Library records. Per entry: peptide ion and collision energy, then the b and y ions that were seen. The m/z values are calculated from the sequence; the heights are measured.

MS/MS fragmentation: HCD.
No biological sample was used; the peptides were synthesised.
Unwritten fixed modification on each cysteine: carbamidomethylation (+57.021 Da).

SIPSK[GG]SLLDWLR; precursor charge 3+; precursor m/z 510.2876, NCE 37
    175.119;34 y1
    201.123;33 b2
    288.203;20 y2
    474.282;100 y3
    572.827;7 y8++
    589.309;99 y4
    616.343;5 y9++
    627.346;25 b5
    664.870;36 y10++
    702.393;53 y5
    815.477;33 y6
    902.509;95 y7
    1144.647;21 y8
    1231.679;33 y9
    1241.652;5 b10

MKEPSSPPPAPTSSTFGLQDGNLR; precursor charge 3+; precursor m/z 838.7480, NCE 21
    175.119;7 y1
    260.143;10 b2
    288.203;5 y2
    351.680;4 y6++
    379.181;2 b7++
    389.185;11 b3
    402.246;3 y3
    408.222;4 y7++
    427.707;6 b8++
    436.733;2 y8++
    459.267;21 y4
    476.234;4 b9++
    510.267;20 y9++
    511.752;8 b10++
    560.279;3 b11++
    560.791;12 y10++
    573.270;3 b5
    574.294;37 y5
    604.307;4 y11++
    610.803;9 b12++
    647.823;6 y12++
    654.319;14 b13++
    660.302;46 b6
    697.835;12 b14++
    698.347;8 y13++
    702.353;57 y6
    746.873;78 y14++
    748.359;31 b15++
    757.355;7 b7
    782.392;3 y15++
    815.437;26 y7
    821.893;48 b16++
    830.918;12 y16++
    850.403;25 b17++
    854.408;5 b8
    872.458;100 y8
    879.444;19 y17++
    906.945;32 b18++
    927.971;70 y18++
    970.975;18 b19++
    971.487;19 y19++
    1019.527;51 y9
    1022.498;39 b10
    1028.488;8 b20++
    1063.529;7 y21++
    1114.020;2 b22++
    1120.575;15 y10
    1128.051;5 y22++
    1170.562;3 b23++
    1207.607;8 y11
    1220.598;4 b12
    1294.639;7 y12
    1307.630;3 b13
    1394.662;3 b14
    1492.739;7 y14
    1495.710;4 b15
    1660.829;1 y16
    1699.800;1 b17

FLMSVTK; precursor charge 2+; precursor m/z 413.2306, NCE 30
    147.113;8 y1
    248.160;41 y2
    261.160;16 b2
    347.229;10 y3
    434.261;27 y4
    565.301;100 y5
    678.385;34 y6

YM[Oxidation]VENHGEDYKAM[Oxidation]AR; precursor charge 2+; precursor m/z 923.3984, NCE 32
    175.119;10 y1
    311.106;75 b2
    410.174;43 b3
    464.229;20 y4
    539.217;16 b4
    597.272;36 y10++
    654.294;48 y11++
    718.815;44 y12++
    755.387;79 y6
    768.349;70 y13++
    790.319;51 b6
    841.867;13 y14++
    870.414;21 y7
    1056.478;100 y9
    1193.537;37 y10
    1307.580;18 y11

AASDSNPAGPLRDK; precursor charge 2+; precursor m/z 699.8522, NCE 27
    143.081;12 b2
    147.113;7 y1
    230.114;6 b3
    262.140;4 y2
    345.140;12 b4
    418.241;7 y3
    427.248;8 y8++
    432.173;9 b5
    484.270;5 y9++
    527.786;32 y10++
    546.215;17 b6
    569.286;1 b12++
    585.299;10 y11++
    628.378;18 y5
    628.815;41 y12++
    643.268;2 b7
    664.334;11 y13++
    685.399;30 y6
    714.305;6 b8
    756.436;12 y7
    771.327;4 b9
    853.489;100 y8
    967.532;13 y9
    1054.564;14 y10
    1137.565;3 b12
    1169.591;5 y11
    1252.592;9 b13
    1256.623;7 y12

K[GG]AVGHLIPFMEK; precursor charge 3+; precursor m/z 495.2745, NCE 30
    147.113;11 y1
    276.155;7 y2
    304.169;17 b5++
    314.182;2 b2
    326.162;17 y5++
    360.711;21 b6++
    382.704;1 y6++
    407.196;11 y3
    413.251;3 b3
    417.253;6 b7++
    465.780;3 b8++
    470.272;4 b4
    507.776;4 y8++
    536.286;5 y9++
    539.314;3 b9++
    554.264;7 y4
    585.821;13 y10++
    607.331;27 b5
    621.339;14 y11++
    651.317;100 y5
    720.415;13 b6
    764.401;18 y6
    833.499;6 b7
    877.485;9 y7
    1071.566;2 y9
    1077.620;1 b9

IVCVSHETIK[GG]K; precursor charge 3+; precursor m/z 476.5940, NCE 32
    147.113;14 y1
    213.160;13 b2
    373.190;2 b3
    389.251;22 y2
    435.246;12 y6++
    478.762;23 y7++
    502.335;5 y3
    528.296;12 y8++
    603.382;15 y4
    608.311;100 y9++
    657.845;51 y10++
    732.425;16 y5
    869.484;11 y6
    926.440;2 b8
    956.516;24 y7
    1055.584;5 y8

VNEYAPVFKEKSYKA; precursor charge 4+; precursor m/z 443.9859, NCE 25
    214.119;20 b2
    218.150;2 y2
    343.161;12 b3
    399.561;56 y10+++
    423.240;13 y11+++
    427.243;3 y7++
    468.245;3 y4
    477.594;3 y12+++
    500.777;26 y8++
    506.225;10 b4
    520.608;2 y13+++
    550.311;15 y9++
    558.623;8 y14+++
    577.262;6 b5
    596.340;2 y5
    598.837;100 y10++
    634.356;23 y11++
    715.888;26 y12++
    725.383;2 y6
    780.409;4 y13++
    853.478;3 y7
    1000.546;4 y8